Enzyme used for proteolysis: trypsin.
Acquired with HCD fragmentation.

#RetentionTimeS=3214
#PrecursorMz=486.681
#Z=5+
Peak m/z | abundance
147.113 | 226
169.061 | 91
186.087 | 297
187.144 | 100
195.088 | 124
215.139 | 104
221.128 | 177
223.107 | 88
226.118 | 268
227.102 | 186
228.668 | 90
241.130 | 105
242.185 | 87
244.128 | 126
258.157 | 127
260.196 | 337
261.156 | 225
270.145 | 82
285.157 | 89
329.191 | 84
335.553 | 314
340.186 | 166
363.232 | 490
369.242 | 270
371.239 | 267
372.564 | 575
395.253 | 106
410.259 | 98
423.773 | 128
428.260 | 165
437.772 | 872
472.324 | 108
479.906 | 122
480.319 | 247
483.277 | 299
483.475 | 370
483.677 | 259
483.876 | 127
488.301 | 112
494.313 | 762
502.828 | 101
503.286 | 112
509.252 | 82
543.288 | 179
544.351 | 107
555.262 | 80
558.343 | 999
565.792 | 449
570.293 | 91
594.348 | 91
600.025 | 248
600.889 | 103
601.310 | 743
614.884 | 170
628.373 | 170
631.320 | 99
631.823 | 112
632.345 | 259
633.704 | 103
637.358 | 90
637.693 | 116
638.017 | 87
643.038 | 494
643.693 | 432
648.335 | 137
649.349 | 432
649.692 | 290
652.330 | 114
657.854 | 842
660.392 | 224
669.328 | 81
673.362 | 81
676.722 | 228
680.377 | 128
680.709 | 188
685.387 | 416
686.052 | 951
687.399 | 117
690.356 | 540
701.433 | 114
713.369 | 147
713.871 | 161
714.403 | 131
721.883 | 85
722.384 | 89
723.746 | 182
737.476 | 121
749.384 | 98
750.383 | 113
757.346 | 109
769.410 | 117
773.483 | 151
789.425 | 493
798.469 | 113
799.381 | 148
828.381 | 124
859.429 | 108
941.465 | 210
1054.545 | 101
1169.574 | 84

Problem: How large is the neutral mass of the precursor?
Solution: 2428.369 Da, which is the difference m/z − 1.00728 multiplied by 5.

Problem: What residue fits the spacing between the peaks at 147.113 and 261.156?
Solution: A residue mass of 114.043, that of asparagine (N), matches the observed gap of 114.043.

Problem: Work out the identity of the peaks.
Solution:
y1	147.113
b2-NH3	241.130
y2-NH3	244.128
b2	258.157
y2	261.156
b6++	369.242
b3	371.239
b9+++	372.564
b10+++	410.259
b7++	437.772
parent-NH3^5	483.277
parent-NH3^5 M+1	483.475
parent-NH3^5 M+2	483.677
parent-NH3^5 M+3	483.876
b8++	494.313
y4	503.286
y8++	509.252
b9++	558.343
y9++	565.792
b15+++	600.025
y10++	601.310
b10++	614.884
b16+++	643.038
y11++	657.854
b17+++	686.052
y12-NH3++	713.369
y12-NH3++ M+1	713.871
y12++	721.883
y12++ M+1	722.384
b18+++	723.746
b6	737.476

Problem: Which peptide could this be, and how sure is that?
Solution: TRIIPRHLQLAIRNDEELNK, high, 99%

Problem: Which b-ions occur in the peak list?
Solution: b2, b3, b6, b7, b8, b9, b10, b15, b16, b17 and b18.